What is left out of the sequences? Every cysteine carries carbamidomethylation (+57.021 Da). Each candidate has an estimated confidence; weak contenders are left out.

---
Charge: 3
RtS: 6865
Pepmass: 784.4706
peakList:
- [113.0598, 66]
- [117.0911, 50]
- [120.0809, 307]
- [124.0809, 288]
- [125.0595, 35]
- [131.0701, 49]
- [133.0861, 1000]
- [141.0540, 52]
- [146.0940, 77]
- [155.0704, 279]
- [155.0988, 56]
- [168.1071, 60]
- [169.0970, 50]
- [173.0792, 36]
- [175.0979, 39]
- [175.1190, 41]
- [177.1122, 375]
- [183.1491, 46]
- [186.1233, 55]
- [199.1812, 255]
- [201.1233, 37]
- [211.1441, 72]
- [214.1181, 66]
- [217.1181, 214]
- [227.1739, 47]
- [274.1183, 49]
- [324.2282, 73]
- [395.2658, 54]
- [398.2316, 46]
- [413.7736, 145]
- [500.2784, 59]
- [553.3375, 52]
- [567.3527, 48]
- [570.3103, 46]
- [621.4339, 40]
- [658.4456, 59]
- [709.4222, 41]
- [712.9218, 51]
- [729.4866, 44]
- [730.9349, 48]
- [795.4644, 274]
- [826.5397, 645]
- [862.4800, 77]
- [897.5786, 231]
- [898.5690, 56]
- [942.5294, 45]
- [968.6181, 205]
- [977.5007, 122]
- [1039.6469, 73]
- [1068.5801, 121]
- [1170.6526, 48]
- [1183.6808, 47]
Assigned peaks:
120.0809  imm F
199.1812  a2
214.1181  int. AAA
227.1739  b2
324.2282  b3
395.2658  int. PLLA
413.7736  y8 2+
553.3375  int. PLLASA
567.3527  int. PALTAL
621.4339  b6
658.4456  y6
729.4866  y7
826.5397  y8
897.5786  y9
968.6181  y10
1039.6469  y11
Rank 1: LLPLLASALEFGSAAAPALTALLK
Probability: 0.90
PTMs: none
Molecular formula: C111H187N25O30
Backbone bonds with an ion: 9 of 23

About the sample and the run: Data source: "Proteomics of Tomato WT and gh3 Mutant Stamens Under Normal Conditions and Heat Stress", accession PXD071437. Material from Solanum lycopersicum was analysed. Experimental condition: strain: Micro-Tom; material: stamens from 10 mm floral buds. Proteins were proteolysed with trypsin. The instrument in this experiment was Q Exactive.